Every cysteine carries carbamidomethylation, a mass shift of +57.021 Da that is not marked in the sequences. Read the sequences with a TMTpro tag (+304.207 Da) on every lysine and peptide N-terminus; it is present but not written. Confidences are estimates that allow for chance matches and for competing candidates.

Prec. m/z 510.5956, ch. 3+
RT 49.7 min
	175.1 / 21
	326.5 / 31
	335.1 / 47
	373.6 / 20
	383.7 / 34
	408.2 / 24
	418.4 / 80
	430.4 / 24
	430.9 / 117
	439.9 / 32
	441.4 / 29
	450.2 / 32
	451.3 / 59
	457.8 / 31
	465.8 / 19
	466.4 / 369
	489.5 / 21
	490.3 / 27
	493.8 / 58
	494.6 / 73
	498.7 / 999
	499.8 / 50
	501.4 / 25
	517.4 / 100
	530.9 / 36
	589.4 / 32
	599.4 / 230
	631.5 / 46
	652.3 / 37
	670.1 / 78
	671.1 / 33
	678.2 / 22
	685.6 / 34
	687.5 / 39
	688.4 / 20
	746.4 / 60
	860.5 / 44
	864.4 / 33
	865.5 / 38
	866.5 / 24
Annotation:
175.1: y1
335.1: y2
599.4: y4
450.2: y7²⁺
418.4: b1
517.4: b2
631.5: b3
746.4: b4
860.5: b5
430.9: b5²⁺
466.4: b6²⁺
652.3: y5-H2O
489.5: a2
Possible identities: {"IVNDNATYCR": "99%"}
Modified residues: only the fixed ones
Theoretical neutral mass: 1528.7629 Da
Precursor error: +1.4 ppm
Source protein: Nucleolar protein 56 (Nop56, Q9D6Z1)
Location: 203-212
Order not fixed by the main ion series: T7-Y8

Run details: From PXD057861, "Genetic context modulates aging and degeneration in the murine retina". organism=Mus musculus. Sample conditions: material: retina; mixed conditions: nine mouse strains at 4, 12 and 18 months, both sexes, plus pooled carrier channel. The digesting enzyme was trypsin. The peptide ions were fragmented by CID; the mass spectrometer was Orbitrap Eclipse. Fragment m/z values are accurate only to about 0.5.